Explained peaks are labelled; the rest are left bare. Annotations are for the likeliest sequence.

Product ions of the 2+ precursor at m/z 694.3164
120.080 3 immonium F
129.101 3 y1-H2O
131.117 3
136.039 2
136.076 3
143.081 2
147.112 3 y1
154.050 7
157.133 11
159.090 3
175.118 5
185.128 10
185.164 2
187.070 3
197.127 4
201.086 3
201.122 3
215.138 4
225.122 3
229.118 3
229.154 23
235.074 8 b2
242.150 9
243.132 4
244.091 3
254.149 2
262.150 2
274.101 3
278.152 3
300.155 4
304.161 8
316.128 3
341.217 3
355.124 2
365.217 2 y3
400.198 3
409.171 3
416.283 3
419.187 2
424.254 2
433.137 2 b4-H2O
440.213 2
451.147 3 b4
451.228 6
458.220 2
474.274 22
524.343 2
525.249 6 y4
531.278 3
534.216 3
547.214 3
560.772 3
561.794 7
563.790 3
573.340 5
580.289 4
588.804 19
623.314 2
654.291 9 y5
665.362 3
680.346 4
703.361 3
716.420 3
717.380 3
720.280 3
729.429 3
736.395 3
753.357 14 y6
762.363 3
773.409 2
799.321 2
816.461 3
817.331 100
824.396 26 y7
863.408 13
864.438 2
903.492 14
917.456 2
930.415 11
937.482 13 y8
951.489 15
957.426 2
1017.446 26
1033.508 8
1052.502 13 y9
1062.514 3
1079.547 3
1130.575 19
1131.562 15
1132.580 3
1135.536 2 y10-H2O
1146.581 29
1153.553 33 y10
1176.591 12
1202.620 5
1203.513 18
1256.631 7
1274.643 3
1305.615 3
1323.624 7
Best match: SM[Oxidation]TDLAVEC[Carbamidomethyl]AFK
Estimated probability: 0.99
Alternative assignments: none in contention
Modified residues: oxidation on M2 and carbamidomethylation on C9
Chemical formula: C58H94N14O21S2
Calculated monoisotopic mass: 1386.6159 Da
Mass error: +1.7 ppm
Protein match: Pyrophosphate--fructose 6-phosphate 1-phosphotransferase (pfp, A0A857A9N8)

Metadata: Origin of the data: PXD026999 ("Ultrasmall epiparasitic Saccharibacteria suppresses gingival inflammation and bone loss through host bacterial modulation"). This one is from Schaalia odontolytica. enzyme=trypsin. The mass spectrometer used for acquisition was Orbitrap Fusion.